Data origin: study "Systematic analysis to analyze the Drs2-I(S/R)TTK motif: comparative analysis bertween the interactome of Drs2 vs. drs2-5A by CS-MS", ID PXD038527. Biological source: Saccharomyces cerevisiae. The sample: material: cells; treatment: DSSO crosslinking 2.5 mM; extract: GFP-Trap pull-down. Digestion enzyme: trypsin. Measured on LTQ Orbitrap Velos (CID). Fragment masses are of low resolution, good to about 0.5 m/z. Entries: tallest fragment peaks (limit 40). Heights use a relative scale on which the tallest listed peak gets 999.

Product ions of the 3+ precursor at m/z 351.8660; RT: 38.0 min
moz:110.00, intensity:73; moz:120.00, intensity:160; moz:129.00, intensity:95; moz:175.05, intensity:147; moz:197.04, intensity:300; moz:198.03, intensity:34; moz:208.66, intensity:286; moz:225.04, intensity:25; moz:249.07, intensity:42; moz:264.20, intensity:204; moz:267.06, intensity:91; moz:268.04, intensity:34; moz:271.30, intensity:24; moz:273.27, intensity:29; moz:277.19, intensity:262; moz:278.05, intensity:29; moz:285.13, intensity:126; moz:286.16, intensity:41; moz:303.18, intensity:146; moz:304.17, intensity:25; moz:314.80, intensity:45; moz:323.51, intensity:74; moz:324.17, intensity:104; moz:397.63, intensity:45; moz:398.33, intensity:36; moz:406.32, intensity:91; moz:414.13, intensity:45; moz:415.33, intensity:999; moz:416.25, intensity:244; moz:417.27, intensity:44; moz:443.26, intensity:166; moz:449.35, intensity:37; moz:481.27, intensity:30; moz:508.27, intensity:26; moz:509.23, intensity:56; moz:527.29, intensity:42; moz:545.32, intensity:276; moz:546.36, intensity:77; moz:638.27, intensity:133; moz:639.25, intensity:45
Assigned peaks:
175.05	y1 +R
303.18	y2 +K
416.25	y3 +L
208.66	y3++
545.32	y4 +E
273.27	y4++
415.33	y6++ +FH
277.19	y6+++
225.04	b2 +(pyro)-QI
509.23	b4 +FH
638.27	b5 +E
285.13	y2-H2O
398.33	y3-H2O
527.29	y4-H2O
264.20	y4-H2O++
406.32	y6-H2O++
197.04	a2
110.00	imm H
120.00	imm F
417.27	y3 iso1
546.36	y4 iso1
639.25	b5 iso1
Best hit: (pyro)-QIFHELKR (prob. 99%)
Chemical formula: C49H76N14O12
Calculated monoisotopic mass: 1052.5767 Da
Precursor error: -0.5 ppm
Explained intensity: 79%
Taxon: Saccharomyces cerevisiae
Stretches of unproven order: Q1-I2, F3-H4